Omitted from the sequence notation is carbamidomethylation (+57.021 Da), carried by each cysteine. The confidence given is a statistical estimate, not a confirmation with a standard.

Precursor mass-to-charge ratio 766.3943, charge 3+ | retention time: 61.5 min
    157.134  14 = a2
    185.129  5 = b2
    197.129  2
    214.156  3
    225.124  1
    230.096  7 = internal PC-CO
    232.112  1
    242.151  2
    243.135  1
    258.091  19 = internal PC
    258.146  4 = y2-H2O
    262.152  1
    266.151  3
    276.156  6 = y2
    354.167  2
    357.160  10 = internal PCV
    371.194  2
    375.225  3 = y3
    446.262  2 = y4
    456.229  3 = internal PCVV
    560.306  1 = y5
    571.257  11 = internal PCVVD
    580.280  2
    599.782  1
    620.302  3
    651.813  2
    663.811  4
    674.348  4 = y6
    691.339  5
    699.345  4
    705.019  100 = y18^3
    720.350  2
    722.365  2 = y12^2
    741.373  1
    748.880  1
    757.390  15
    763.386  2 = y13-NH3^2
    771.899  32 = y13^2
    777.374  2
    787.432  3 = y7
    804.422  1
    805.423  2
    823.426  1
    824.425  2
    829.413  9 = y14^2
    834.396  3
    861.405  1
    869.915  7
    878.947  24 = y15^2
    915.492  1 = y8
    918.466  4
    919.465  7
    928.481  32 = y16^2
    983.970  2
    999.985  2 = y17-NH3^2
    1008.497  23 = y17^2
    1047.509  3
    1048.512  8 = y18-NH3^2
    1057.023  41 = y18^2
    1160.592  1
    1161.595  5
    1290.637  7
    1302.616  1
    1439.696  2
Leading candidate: ALPCVVDVRDEQQINNAVEK (99%)
Monoisotopic mass: 2296.1481 Da | Precursor mass error: +5.6 ppm | Intensity explained: 77% | Backbone bonds with an ion: 14 of 19 | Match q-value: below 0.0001 | Stretches of unproven order: A1-L2, R9-Q12, E19-K20
Likely also present: QLELENLATQESR (2+), giving b2 242.151; y2 262.152; b3 371.194; y5 620.302; y6 691.339; y7 804.422; y8 918.466; y9 1047.509; y10 1160.592

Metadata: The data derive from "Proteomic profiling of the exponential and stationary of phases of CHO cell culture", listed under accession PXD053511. Organism(s): Cricetulus griseus. Sample conditions: strain: CHO-K1GS (non-antibody producing); material: cell pellet; medium: CD FortiCHO with 4 mM L-glutamine; treatment: cycloheximide before harvest; dose: 100 µg/ml for 5 min; time: 96 h (exponential phase). For digestion, trypsin was used. Instrument: Orbitrap Eclipse, HCD.